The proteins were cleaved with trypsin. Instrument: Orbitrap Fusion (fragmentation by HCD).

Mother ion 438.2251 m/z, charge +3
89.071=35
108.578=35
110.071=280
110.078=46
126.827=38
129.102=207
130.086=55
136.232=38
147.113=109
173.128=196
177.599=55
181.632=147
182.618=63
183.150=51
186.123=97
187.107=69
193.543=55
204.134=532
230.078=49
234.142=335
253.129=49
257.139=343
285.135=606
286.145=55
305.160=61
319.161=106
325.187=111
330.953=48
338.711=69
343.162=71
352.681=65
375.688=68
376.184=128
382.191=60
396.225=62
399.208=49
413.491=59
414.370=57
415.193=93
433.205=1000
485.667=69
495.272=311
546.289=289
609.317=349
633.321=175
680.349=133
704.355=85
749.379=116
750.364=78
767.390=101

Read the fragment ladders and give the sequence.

The precursor's neutral mass is 1311.653 Da, given m/z 438.2251 and charge 3+.

In the y series, reading runs from the C-terminus and begins at water plus a proton (19.018):
y1 147.113: +128.095 = K
y2 204.134: +57.021 = G
y3 319.161: +115.027 = D
y4 376.184: +57.023 = G
y5 433.205: +57.021 = G
y6 546.289: +113.084 = L/I
y7 633.321: +87.032 = S
y8 704.355: +71.034 = A
Subtracting the last y ion from MH+: 608.31 = an unread stretch

b series from the N-terminal end, starting value H+ (1.007):
b2 285.135: +284.128 = a gap, perhaps F + H
b3 382.191: +97.056 = P
b4 495.272: +113.081 = L/I
b5 609.317: +114.045 = N
b6 680.349: +71.032 = A
b7 767.390: +87.041 = S

Partial sequence: (284.128 Da)PLNASLGGDGK. L stands for leucine or isoleucine, which have the same mass.

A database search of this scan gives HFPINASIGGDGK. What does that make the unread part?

284.128 = HF (calculated 284.127)
Calculated mass 1311.657 Da; observed 1311.653 Da.

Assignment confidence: high, 99%
Peak assignments: [(147.113, "y1 +K"), (204.134, "y2 +G"), (319.161, "y3 +D"), (376.184, "y4 +G"), (433.205, "y5 +G"), (546.289, "y6 +I"), (633.321, "y7 +S"), (704.355, "y8 +A"), (352.681, "y8 2+"), (285.135, "b2 +HF"), (382.191, "b3 +P"), (495.272, "b4 +I"), (609.317, "b5 +N"), (305.160, "b5 2+"), (680.349, "b6 +A"), (767.390, "b7 +S"), (129.102, "y1-H2O"), (130.086, "y1-NH3"), (186.123, "y2-H2O"), (187.107, "y2-NH3"), (415.193, "y5-H2O"), (749.379, "b7-H2O"), (750.364, "b7-NH3"), (257.139, "a2"), (230.078, "int(GGD)"), (325.187, "int(PIN)"), (343.162, "int(IGGD)"), (396.225, "int(PINA)"), (110.071, "Imm-H")]